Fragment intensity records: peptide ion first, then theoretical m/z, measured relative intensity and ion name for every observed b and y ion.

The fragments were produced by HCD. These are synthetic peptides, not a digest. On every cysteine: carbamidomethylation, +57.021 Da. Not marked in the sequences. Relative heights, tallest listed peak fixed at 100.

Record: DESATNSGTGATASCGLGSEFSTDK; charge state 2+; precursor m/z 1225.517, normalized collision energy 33
147.113 26 y1
262.140 34 y2
363.187 39 y3
597.288 61 y5
726.330 29 y6
813.362 47 y7
870.384 100 y8
983.468 26 y9
1040.490 78 y10
1200.520 31 y11
1287.552 58 y12
1358.589 36 y13
1459.637 56 y14
1587.696 33 y16
1745.765 30 y18

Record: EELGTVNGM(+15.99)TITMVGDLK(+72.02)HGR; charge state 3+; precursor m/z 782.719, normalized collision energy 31
175.119 79 y1
232.140 36 y2
259.092 84 b2
285.161 13 y4^2
341.703 2 y5^2
369.199 38 y3
399.217 8 y6^2
427.728 12 y7^2
477.262 7 y8^2
569.315 49 y4
649.848 21 y11^2
682.399 52 y5
700.372 18 y12^2
743.357 2 b7
773.889 41 y13^2
797.426 12 y6
800.378 2 b8
802.400 24 y14^2
854.448 100 y7
859.422 16 y15^2
908.956 11 y16^2
953.516 44 y8
959.480 37 y17^2
987.990 10 y18^2
989.479 3 b18^2
1044.532 16 y19^2
1084.557 17 y9
1185.604 66 y10
1298.688 20 y11
1399.736 9 y12
1546.772 3 y13

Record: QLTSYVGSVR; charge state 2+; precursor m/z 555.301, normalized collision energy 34
175.119 100 y1
242.150 5 b2
274.187 33 y2
343.198 4 b3
418.241 9 y4
517.309 8 y5
680.373 10 y6
767.405 5 y7
868.452 18 y8

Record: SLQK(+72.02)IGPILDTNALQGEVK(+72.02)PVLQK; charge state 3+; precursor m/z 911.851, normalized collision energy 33
147.113 31 y1
201.123 29 b2
275.171 14 y2
329.182 27 b3
388.255 23 y3
529.298 47 b4
584.377 100 y5
642.382 21 b5
784.493 28 y6
883.561 14 y7
975.531 6 b18^2
1012.604 12 y8
1069.625 60 y9
1197.684 21 y10
1310.768 10 y11

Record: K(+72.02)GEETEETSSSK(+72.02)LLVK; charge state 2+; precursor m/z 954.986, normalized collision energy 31
147.113 44 y1
246.181 40 y2
258.145 89 b2
359.265 36 y3
387.187 100 b3
472.349 12 y4
516.230 37 b4
617.278 16 b5
672.465 5 y5
719.315 3 b12^2
759.497 12 y6
826.417 5 y14^2
846.529 27 y7
875.363 2 b7
933.562 22 y8
1034.609 32 y9
1163.652 35 y10
1292.694 46 y11
1437.623 8 b12
1522.785 23 y13
1651.827 11 y14

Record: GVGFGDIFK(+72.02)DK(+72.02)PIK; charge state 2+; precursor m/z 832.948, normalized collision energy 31
147.113 45 y1
157.097 44 b2
214.119 42 b3
260.197 8 y2
357.250 63 y3
361.187 4 b4
418.208 4 b5
510.292 5 y7^2
533.235 3 b6
557.366 33 y4
566.834 6 y8^2
646.320 4 b7
672.393 37 y5
726.393 7 y11^2
872.509 38 y6
1019.577 100 y7
1132.661 14 y8
1247.688 17 y9
1304.710 34 y10
1308.647 1 b11
1451.778 3 y11
1508.800 7 y12

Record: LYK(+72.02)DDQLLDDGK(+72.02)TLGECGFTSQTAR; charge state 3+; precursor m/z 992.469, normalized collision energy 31
175.119 56 y1
246.156 26 y2
277.155 17 b2
347.204 40 y3
475.262 37 y4
477.271 48 b3
562.294 97 y5
592.298 6 b4
646.306 6 b10^2
663.342 97 y6
707.325 19 b5
810.410 44 y7
835.383 45 b6
867.432 100 y8
881.941 13 b14^2
948.467 68 b7
1061.551 28 b8
1176.578 15 b9
1213.527 8 y11
1251.073 3 b21^2
1291.605 23 b10
1548.743 4 b12

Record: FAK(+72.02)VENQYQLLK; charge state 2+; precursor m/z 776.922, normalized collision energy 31
147.113 60 y1
219.113 17 b2
260.197 14 y2
373.281 11 y3
381.195 5 b6^2
419.229 100 b3
501.340 12 y4
518.297 9 b4
590.785 10 b9^2
647.327 2 b10^2
647.340 2 b5
664.403 8 y5
792.461 5 y6
906.504 13 y7
1035.547 49 y8
1052.505 6 b8
1134.615 48 y9
1180.563 8 b9

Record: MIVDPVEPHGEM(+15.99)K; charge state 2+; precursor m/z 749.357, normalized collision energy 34
147.113 72 y1
245.132 100 b2
294.148 10 y2
344.200 7 b3
459.227 14 b4
480.212 17 y4
520.247 47 y9^2
714.324 95 y6
843.367 24 y7
1039.488 78 y9
1154.515 35 y10

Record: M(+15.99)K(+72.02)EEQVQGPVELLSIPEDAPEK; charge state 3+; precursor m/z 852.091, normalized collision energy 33
147.113 17 y1
348.159 10 b2
373.208 52 y3
393.187 8 y7^2
444.245 20 y4
477.201 11 b3
509.729 18 b8^2
606.244 14 b4
734.303 16 b5
785.368 100 y7
833.371 29 b6
898.452 17 y8
961.430 43 b7
985.484 38 y9
1018.451 26 b8
1098.568 25 y10
1211.652 10 y11
1340.694 9 y12
1343.615 7 b11

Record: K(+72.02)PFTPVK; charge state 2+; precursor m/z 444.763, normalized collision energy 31
147.113 66 y1
246.181 10 y2
296.179 1 y5^2
298.176 22 b2
322.176 1 b5^2
343.234 55 y3
344.705 29 y6^2
444.282 19 y4
546.292 29 b4
591.350 25 y5
643.345 5 b5
688.403 100 y6
742.413 11 b6